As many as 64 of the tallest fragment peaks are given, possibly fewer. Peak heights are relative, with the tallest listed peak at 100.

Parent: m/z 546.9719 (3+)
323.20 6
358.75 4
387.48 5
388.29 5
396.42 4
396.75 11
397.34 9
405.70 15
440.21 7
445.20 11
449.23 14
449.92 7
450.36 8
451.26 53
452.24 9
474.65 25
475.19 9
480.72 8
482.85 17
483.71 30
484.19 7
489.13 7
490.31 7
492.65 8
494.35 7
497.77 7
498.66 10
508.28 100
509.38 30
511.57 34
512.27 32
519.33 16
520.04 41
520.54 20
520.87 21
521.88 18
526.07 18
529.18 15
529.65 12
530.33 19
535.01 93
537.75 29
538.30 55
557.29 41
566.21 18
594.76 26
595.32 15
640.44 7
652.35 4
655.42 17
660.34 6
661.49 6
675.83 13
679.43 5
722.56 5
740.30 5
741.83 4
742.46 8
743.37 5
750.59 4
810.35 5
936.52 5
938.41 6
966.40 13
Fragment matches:
y1 +K[+304.2071]	451.26
y2 +G	508.28
y3 +F	655.42
y4 +S	742.46
y7²⁺ +SAS	494.35
b3 +[+304.2071]-M[+15.9949]VT	652.35
b5 +SA	810.35
b5²⁺	405.70
b6²⁺ +S	449.23
b8²⁺ +SF	566.21
b5-H2O²⁺	396.75
b7-H2O	966.40
b7-H2O²⁺	483.71
b8-H2O²⁺	557.29
b9²⁺ or y9²⁺	594.76
y2+i	509.38
Assignment: [+304.2071]-M[+15.9949]VTSASSFGK[+304.2071] [firm]
PTMs: a TMTpro tag on the N-terminus, oxidation on M1 and a TMTpro tag on K10 | Elemental formula: C59[13C]14H121N13[15N]4O22S | Theoretical neutral mass: 1637.8944 Da | Precursor mass error: -0.3 ppm | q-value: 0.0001 | Protein's organism: Streptomyces formicae | Measured neutral mass: 1637.894 Da | Order not shown by the fragments: M1-T3, S4-A5

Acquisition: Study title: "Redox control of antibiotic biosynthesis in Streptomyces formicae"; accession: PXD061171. Taxon: Streptomyces formicae. The sample: material: whole-cell biomass; medium: SFM agar; time: 5 days growth. The peptides come from proteins digested with trypsin. Spectra from Orbitrap Eclipse, fragmentation method CID. Fragment m/z values are accurate only to about 0.5.